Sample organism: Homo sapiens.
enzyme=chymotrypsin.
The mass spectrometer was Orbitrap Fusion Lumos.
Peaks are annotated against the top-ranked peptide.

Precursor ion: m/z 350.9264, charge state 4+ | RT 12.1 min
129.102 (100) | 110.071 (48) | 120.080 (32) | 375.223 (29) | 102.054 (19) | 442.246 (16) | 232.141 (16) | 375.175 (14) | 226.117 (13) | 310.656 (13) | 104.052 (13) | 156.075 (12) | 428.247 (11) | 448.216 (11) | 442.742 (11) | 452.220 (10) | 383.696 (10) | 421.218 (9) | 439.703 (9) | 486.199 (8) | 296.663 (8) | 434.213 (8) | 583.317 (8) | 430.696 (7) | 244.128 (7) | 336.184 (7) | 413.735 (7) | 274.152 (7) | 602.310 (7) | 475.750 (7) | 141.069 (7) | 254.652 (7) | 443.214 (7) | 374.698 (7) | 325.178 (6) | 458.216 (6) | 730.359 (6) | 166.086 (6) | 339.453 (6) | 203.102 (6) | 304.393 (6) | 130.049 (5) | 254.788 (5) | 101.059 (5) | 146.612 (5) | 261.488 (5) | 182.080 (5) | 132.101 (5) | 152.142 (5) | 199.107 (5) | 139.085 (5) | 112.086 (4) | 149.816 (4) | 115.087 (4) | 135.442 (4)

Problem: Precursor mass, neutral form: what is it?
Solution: (m/z − 1.00728) × 4 = 1399.676 Da.

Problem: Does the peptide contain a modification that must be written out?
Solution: No, there is none to report.

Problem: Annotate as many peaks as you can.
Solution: 129.102 b2^2+, 110.071 imm(H), 375.223 y3, 102.054 imm(E), 310.656 b5-NH3^2+, 104.052 imm(M), 448.216 b7^2+, 383.696 b6^2+, 439.703 b7-NH3^2+, 254.652 b4^2+, 132.101 y1

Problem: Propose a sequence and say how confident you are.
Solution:
1) KKNHEEEMKDL - 0.99

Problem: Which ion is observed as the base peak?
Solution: At m/z 129.102: b2^2+, corresponding to the first 2 residues (KK), charge 2+.

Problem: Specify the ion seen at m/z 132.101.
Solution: m/z 132.101 = y1; the last residue (L), charge 1+.

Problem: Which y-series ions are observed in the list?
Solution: y1 and y3.

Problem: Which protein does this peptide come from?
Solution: Keratin, type I cytoskeletal 10 (KRT10, P13645), residues 284 to 294.